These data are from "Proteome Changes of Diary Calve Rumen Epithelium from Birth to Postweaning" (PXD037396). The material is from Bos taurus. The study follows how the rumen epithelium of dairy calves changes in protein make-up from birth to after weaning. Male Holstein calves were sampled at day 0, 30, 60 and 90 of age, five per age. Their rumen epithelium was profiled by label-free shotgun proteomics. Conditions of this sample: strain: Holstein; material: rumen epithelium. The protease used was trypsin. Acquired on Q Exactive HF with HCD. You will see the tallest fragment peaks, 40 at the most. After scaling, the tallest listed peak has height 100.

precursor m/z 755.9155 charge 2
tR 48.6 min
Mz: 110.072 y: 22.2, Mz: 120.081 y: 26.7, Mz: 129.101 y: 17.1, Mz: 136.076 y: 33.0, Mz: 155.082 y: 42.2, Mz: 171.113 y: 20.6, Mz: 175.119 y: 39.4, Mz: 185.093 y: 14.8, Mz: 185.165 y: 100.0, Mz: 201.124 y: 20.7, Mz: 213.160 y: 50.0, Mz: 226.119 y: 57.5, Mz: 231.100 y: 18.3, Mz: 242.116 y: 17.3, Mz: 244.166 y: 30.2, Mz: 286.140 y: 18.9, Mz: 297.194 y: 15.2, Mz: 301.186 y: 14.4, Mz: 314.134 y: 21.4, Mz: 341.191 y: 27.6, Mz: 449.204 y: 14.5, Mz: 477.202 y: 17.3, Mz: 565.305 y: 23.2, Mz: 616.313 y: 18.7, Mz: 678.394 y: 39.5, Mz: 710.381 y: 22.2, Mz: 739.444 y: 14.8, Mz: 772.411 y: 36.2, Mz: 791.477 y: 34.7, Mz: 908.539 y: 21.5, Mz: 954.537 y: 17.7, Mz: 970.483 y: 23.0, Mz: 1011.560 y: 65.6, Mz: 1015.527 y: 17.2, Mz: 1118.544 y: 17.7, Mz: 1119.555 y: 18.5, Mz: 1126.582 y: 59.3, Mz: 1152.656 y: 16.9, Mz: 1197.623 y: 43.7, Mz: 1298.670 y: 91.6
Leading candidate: VITADGYILQVYR
ID confidence: 99%
Monoisotopic mass: 1509.8191 Da
Precursor mass error: -1.8 ppm
Share of listed intensity explained: 50%
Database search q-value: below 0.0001
Protein match: Gastric triacylglycerol lipase (LIPF, Q29458)
Location: 50-62
Precursor neutral mass: 1509.816 Da
Matched peaks: imm(Y) = 136.076; y1+ = 175.119; a2+ = 185.165; b2+ = 213.160; internal-DGYI = 449.204; y4+ = 565.305; y5+ = 678.394; y6+ = 791.477; y7+ = 954.537; y8+ = 1011.560; y9+ = 1126.582; y10+ = 1197.623; y11+ = 1298.670